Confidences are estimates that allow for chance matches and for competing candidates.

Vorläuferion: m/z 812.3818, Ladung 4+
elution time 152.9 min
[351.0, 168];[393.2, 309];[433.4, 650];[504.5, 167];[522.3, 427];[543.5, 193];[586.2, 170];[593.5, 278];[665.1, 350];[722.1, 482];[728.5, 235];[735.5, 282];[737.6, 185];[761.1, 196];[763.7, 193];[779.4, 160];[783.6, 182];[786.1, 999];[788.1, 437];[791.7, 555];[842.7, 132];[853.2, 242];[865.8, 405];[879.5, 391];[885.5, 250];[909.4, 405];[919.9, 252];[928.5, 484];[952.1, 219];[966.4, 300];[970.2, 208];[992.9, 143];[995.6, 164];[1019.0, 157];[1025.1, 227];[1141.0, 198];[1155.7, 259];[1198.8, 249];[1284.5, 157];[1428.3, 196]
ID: [+229.1629]-K[+229.1629]LPSESDLLEGEVT[+79.9663]DEDEEAEMSR
Conf.: 0.90
Modifications: a TMT 6/10/11-plex tag on the N-terminus, a TMT 6/10/11-plex tag on K1 and phosphorylation on T14; Formula: C126[13C]8H219N30[15N]2O56PS; Theoretical neutral mass: 3245.4940 Da; Error: +1.3 ppm; Cleavages seen: 11 of 23; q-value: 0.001; Taxon: Mus musculus; Neutral mass: 3245.498 Da; Order not shown by the fragments: K1-L2, P3-L8, L9-E10, G11-E12, D15-E16, D17-E18, M22-R24
Assigned peaks: 351.0 b2(2+), 393.2 y3, 522.3 y4, 593.5 y5, 665.1 b8(2+), 722.1 y6, 786.1 b10(2+), 788.1 parent-H3PO4(4+), 879.5 b12(2+), 928.5 b13(2+), 966.4 y8, 970.2 b14-H3PO4(2+), 995.6 b5-H2O, 1019.0 b14(2+), 1025.1 y18-H3PO4(2+), 1141.0 b16(2+), 1198.8 b17(2+) or b7-NH3

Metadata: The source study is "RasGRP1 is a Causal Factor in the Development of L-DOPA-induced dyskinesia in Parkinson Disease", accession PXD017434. Derived from Mus musculus. Experimental condition: material: striatum; treatment: L-DOPA; extract: phosphopeptide enrichment (Fe-NTA). Protein cleavage by trypsin. Setup: Orbitrap Fusion, CID. The fragment scans are low resolution (about ±0.5 m/z).